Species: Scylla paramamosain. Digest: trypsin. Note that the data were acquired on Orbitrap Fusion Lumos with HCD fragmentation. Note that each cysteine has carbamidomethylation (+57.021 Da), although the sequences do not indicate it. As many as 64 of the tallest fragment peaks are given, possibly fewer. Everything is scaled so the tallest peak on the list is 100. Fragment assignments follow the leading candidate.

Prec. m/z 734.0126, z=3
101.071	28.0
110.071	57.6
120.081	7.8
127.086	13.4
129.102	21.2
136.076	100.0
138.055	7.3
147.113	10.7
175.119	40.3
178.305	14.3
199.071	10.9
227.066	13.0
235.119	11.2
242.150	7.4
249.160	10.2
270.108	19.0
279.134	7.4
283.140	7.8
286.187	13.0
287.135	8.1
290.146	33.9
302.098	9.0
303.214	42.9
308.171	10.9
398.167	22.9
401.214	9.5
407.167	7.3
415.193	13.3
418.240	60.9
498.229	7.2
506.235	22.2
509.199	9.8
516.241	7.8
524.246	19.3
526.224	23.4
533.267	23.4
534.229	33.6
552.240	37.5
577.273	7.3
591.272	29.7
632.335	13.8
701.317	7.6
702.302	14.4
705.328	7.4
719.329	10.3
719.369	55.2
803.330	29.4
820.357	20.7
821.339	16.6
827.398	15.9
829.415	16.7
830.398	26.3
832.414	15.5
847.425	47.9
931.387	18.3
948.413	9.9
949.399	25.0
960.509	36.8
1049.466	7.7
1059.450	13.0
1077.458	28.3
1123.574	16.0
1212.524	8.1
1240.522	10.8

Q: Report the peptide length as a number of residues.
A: The peptide is 19 residues long.

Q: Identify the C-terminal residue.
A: Lysine, symbol K.

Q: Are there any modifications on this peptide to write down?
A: No.

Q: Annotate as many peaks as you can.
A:
147.113 → y1
303.214 → y2
418.240 → y3
533.267 → y4
632.335 → y5
719.369 → y6
847.425 → y7
960.509 → y8
1123.574 → y9
302.098 → b3
552.240 → b5
821.339 → b8
949.399 → b9
1077.458 → b10
1240.522 → b11
129.102 → y1-H2O
286.187 → y2-NH3
401.214 → y3-NH3
516.241 → y4-NH3
829.415 → y7-H2O
830.398 → y7-NH3
227.066 → b2-H2O
534.229 → b5-H2O
803.330 → b8-H2O
931.387 → b9-H2O
1059.450 → b10-H2O
524.246 → a5
1049.466 → a10
1212.524 → a11
235.119 → internal HP
242.150 → internal LQ
270.108 → internal PGD
308.171 → internal GLH
398.167 → internal PGDQ
407.167 → internal HPGD
526.224 → internal PGDQQ
101.071 → imm. Q
110.071 → imm. H
136.076 → imm. Y

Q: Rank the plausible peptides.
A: EDGLHPGDQQYLQSVDDRK
Confidence: 99%
Other possibilities: none in contention

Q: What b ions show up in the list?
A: b3, b5, b8, b9, b10 and b11.